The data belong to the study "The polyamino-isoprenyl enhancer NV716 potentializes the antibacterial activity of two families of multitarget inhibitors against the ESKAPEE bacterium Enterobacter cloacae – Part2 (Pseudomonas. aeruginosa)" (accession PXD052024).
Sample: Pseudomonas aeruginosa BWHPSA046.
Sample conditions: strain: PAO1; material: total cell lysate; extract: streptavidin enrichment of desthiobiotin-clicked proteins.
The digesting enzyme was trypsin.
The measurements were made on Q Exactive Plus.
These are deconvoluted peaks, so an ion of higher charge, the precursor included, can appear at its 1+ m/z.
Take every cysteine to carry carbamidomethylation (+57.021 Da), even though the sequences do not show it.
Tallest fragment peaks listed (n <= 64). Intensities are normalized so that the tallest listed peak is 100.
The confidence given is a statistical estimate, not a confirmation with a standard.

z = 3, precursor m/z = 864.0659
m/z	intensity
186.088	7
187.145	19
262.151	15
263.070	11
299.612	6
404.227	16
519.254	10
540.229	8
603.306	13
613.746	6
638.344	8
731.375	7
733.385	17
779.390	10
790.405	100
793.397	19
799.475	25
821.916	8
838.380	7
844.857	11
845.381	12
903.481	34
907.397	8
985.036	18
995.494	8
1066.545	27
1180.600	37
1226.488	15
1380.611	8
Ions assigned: 404.227 is y3+ | 519.254 is y4+ | 733.385 is y6+ | 790.405 is y7+ | 903.481 is y8+ | 1066.545 is y9+ | 1180.600 is y10+ | 907.397 is b8+ | 540.229 is b10++ | 1226.488 is b11+ | 613.746 is b11++ | 186.088 is internal-AN
Possible sequences:
* AFEHTSAYDGM[Oxidation]IANYLGTIDQTR 90%
PTMs: oxidation on M11
Formula: C112H168N30O39S
Calculated monoisotopic mass: 2589.1806 Da
Error: -1.8 ppm
Explained intensity: 58%
Source protein: Bifunctional purine biosynthesis protein PurH (purH, Q9HUV9)